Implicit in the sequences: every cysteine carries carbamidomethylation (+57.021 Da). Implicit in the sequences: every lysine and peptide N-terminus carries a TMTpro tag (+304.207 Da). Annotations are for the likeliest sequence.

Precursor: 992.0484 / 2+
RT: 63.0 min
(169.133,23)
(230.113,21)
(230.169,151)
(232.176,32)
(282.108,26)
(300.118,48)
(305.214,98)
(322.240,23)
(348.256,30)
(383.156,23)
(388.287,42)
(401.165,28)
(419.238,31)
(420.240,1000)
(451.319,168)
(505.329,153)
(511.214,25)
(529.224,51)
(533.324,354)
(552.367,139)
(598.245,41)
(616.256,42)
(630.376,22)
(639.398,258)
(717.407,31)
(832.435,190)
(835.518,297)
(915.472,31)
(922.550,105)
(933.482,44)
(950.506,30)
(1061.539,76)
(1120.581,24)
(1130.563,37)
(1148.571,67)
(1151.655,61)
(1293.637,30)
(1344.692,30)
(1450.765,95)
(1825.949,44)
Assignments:
internal-TQ 230.113
internal-PSD-18 282.108
internal-PSD 300.118
tag ion 305.214
internal-PSDT 401.165
b(1) 420.240
y(1) 451.319
a(2) 505.329
internal-PSDTQ 529.224
b(2) 533.324
y(2) 552.367
internal-PSDTQS 616.256
b(3) 630.376
y(3) 639.398
b(4) 717.407
b(5) 832.435
y(5) 835.518
b(6)-18 915.472
y(6) 922.550
b(6) 933.482
b(7) 1061.539
a(8) 1120.581
b(8)-18 1130.563
b(8) 1148.571
y(8) 1151.655
b(10) 1344.692
y(11) 1450.765
Sequences that fit:
1. DIPSDTQSPVSTK: 99%
Modifications: only the fixed ones | Matched intensity: 87% | From protein: Myb-binding protein 1A (Mybbp1a, Q7TPV4) | Location: 1157-1169 | Stretches of unproven order: P9-V10

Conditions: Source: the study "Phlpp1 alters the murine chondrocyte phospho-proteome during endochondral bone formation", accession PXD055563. Sampled organism(s): Mus musculus. Experimental condition: material: chondrocytes; extract: total protein (unenriched); fraction: 10. The peptides result from digestion with trypsin. Run on Orbitrap Fusion Lumos.